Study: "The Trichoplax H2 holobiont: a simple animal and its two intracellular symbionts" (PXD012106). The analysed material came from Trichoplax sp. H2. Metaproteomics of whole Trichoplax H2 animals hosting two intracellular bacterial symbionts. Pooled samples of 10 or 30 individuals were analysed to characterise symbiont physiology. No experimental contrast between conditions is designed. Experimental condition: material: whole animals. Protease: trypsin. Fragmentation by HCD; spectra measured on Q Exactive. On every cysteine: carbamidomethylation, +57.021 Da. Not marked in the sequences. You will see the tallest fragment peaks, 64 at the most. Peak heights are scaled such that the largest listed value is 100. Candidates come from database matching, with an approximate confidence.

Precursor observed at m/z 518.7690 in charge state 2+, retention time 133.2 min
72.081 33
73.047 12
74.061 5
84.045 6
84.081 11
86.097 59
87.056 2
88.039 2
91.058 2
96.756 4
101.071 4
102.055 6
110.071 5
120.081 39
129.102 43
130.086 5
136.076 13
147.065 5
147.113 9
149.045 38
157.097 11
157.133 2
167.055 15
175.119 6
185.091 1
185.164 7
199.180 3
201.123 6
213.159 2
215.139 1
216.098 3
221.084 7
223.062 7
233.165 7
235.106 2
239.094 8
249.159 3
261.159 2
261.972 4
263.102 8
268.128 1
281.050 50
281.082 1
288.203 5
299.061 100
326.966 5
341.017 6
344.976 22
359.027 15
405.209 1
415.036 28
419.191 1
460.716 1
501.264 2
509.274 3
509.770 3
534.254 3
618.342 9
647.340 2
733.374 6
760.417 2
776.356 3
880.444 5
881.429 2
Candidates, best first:
1. GVFDVPSTSK: 0.90
PTMs: none
Error: -0.2 ppm
Explained intensity: 27%
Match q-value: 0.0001
Observed mass: 1035.523 Da
Residues the ladder does not order: G1-V2, V5-S9
Interpreted peaks: 129.102 -> a2; 120.081 -> immonium F; 72.081 -> immonium V; 84.081 -> immonium K-NH3; 157.097 -> b2; 147.113 -> y1; 618.342 -> y6; 733.374 -> y7; 74.061 -> immonium T; 880.444 -> y8; 130.086 -> y1-NH3; 509.770 -> precursor-H2O^2; 88.039 -> immonium D; 501.264 -> y5-H2O; 419.191 -> b4